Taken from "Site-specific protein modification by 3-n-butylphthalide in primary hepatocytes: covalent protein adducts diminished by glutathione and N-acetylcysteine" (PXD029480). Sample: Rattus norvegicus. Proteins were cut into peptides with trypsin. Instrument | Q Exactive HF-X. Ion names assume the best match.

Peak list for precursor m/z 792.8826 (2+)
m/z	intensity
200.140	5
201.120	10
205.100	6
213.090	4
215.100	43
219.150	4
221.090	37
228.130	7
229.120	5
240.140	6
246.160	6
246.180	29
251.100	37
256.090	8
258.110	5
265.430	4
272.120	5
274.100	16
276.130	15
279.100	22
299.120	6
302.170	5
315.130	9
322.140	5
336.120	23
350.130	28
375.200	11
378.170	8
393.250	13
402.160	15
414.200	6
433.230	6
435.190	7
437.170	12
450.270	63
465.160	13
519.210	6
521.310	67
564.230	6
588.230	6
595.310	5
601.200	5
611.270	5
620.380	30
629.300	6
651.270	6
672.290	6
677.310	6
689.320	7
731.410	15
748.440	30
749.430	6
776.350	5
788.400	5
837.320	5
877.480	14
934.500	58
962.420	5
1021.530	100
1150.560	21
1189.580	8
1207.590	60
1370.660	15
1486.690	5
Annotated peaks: y2 (246.180); y3 (393.250); y4 (450.270); y5 (521.310); y6 (620.380); y7 (748.440); y8 (877.480); y9 (934.500); y10 (1021.530); y11 (1150.560); y12 (1207.590); y13 (1370.660); b2 (215.100); b3 (378.170); b4 (435.190); b5 (564.230); b6 (651.270); b8 (837.320); y7-NH3 (731.410); y12-H2O (1189.580); y13-NH3++ (677.310); internal YG (221.090); internal EQ (258.110); internal DY (279.100); internal GEQ (315.130); internal DYG (336.120); internal VAGF (375.200); internal SGEQ (402.160); internal GEQV (414.200); internal YGES (437.170); internal DYGE (465.160)
ID: VDYGESGEQVAGFVK, 99%
Formula: C70H105N17O25
Theoretical neutral mass: 1583.7468 Da
Mass error: +2.5 ppm
Share of listed intensity explained: 74%
Bond coverage: 12 of 14
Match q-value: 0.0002
Source protein: Carboxypeptidase (Ctsa, A6JXC2)
Residues: 441-455
Taxon: Rattus norvegicus
Precursor neutral mass: 1583.751 Da
Cleavage: one end was not made by the enzyme
Order not fixed by the main ion series: V1-D2, V14-K15